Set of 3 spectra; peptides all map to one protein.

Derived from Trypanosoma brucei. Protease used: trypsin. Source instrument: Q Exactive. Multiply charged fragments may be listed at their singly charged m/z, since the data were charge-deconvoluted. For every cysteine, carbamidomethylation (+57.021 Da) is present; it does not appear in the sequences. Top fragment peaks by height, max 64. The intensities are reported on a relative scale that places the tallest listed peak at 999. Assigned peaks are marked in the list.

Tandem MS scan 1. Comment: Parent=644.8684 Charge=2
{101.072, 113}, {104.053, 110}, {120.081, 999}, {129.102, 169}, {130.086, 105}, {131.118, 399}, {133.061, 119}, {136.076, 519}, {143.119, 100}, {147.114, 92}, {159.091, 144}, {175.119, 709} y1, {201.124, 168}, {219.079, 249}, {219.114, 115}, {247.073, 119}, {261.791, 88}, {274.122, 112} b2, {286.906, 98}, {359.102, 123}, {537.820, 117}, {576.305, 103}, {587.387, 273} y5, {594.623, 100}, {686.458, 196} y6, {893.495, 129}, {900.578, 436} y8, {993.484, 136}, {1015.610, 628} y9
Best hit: ICDTLVSVLLR
Assignment confidence: confident, 99%
Competing matches: none close

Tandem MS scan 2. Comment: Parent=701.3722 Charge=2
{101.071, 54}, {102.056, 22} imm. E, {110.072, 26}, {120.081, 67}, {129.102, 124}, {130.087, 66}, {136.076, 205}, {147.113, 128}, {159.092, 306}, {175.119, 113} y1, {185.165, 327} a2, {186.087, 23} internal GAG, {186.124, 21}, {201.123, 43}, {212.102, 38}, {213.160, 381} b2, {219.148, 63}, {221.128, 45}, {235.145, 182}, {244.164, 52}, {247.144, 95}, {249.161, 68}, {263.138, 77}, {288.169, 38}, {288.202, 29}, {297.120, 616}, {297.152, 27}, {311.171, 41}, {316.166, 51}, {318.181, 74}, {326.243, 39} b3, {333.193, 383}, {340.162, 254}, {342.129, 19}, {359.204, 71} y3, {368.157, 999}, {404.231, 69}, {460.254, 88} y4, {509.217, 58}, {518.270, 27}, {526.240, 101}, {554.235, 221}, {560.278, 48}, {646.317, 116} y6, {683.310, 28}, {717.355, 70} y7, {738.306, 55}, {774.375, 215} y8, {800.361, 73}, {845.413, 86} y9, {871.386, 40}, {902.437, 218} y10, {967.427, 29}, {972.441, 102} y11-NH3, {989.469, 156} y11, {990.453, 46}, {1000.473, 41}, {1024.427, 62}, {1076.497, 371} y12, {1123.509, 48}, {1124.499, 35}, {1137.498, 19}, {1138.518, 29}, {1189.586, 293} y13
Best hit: VILSSGAGAGETPSR
Assignment confidence: confident, 99%
Competing matches: none close

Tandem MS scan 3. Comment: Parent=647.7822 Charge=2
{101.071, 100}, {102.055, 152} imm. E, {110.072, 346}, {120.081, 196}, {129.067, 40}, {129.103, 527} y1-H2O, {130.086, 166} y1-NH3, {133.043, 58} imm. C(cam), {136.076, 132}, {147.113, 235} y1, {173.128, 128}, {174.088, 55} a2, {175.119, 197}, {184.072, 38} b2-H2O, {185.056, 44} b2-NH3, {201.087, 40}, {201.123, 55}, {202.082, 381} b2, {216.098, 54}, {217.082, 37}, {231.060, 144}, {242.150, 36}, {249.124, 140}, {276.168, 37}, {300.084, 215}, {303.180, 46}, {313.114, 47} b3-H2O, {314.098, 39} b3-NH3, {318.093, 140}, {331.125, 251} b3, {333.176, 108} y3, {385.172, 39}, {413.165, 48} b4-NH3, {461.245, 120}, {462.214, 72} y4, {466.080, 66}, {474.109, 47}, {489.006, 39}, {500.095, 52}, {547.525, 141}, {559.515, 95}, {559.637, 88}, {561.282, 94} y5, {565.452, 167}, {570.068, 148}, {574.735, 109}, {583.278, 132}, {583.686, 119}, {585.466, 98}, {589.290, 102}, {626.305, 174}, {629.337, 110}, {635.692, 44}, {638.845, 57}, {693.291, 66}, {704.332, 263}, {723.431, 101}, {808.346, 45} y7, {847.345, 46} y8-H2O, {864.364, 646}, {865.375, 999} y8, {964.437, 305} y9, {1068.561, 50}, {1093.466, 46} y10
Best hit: NSEVGSCVEGEK
Assignment confidence: confident, 99%
Competing matches: none close

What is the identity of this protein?
HEAT repeat-containing protein 1 (Tb09.160.1560, Q38FN3).